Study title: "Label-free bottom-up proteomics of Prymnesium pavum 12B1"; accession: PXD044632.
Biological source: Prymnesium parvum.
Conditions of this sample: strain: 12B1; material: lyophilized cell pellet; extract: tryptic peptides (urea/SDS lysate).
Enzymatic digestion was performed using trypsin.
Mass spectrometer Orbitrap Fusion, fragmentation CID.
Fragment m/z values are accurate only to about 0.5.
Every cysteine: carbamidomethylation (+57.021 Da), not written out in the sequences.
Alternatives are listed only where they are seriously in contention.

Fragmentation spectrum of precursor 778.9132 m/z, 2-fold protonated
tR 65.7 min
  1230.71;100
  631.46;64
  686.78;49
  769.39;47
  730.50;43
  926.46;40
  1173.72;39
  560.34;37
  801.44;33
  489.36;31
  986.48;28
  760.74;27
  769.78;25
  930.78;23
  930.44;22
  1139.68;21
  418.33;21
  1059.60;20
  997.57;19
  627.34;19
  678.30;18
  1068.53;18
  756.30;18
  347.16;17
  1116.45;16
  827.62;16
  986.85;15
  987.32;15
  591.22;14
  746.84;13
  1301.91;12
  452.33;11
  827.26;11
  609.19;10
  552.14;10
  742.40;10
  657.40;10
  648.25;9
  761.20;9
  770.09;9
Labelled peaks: 347.16 = y3 +VTK; 418.33 = y4 +A; 489.36 = y5 +A; 560.34 = y6 +A; 631.46 = y7 +A; 730.50 = y8 +V; 801.44 = y9 +A; 930.44 = y10 +E; 1059.60 = y11 +E; 1173.72 = y13 +GG; 1230.71 = y14 +G; 686.78 = y16++ +AA; 627.34 = b8; 756.30 = b9 +E; 926.46 = b11 +AV; 997.57 = b12 +A; 1068.53 = b13 +A; 1139.68 = b14 +A; 769.78 = precursor-H2O++
Putative peptide: AIAAGGGEEAVAAAAVTK (prob. 0.99)
PTMs: none; Molecular formula: C66H113N19O24; Theoretical neutral mass: 1555.8206 Da; Precursor error: -5.6 ppm; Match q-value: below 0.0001; Species: Prymnesium parvum; Neutral mass: 1555.812 Da